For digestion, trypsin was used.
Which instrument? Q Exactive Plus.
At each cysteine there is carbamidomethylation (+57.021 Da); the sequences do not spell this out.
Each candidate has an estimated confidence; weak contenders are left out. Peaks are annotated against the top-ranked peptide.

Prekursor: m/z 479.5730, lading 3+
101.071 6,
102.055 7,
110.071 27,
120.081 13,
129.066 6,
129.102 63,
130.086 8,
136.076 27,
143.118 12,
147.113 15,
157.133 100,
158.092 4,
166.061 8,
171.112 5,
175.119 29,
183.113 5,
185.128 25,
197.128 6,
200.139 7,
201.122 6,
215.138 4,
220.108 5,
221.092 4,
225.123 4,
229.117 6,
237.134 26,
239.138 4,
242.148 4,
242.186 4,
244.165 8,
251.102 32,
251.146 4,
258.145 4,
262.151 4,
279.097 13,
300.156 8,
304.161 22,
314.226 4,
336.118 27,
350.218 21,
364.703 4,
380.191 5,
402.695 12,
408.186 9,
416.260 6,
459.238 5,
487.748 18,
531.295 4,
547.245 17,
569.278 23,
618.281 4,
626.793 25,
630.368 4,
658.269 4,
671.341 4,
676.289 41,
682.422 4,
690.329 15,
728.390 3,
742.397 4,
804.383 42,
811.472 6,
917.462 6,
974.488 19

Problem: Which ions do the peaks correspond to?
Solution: y1 +R at 175.119; y2 +E at 304.161; y4 +NE at 547.245; y5 +E at 676.289; y6 +K at 804.383; y6(2+) at 402.695; y7 +L at 917.462; y7(2+) at 459.238; y8 +G at 974.488; y8(2+) at 487.748; y9(2+) +Y at 569.278; y10(2+) +D at 626.793; b2 +AL at 185.128; b3 +D at 300.156; y1-NH3 at 158.092; y10-NH3(2+) at 618.281; a2 at 157.133; GL-CO internal at 143.118; GL internal at 171.112; LD-CO internal at 201.122; YG internal at 221.092; LD internal at 229.117; LK internal at 242.186; DY-CO internal at 251.102; KE internal at 258.145; DY internal at 279.097; DYG internal at 336.118; immonium E at 102.055; immonium Y at 136.076

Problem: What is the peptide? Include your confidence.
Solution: ALDYGLKENEER (99%)

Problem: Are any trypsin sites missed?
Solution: The peptide has 1, after K7.

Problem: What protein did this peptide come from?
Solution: Spire type actin nucleation factor 1 (Spire1, A0A5H1ZRL1), residues 122 to 133.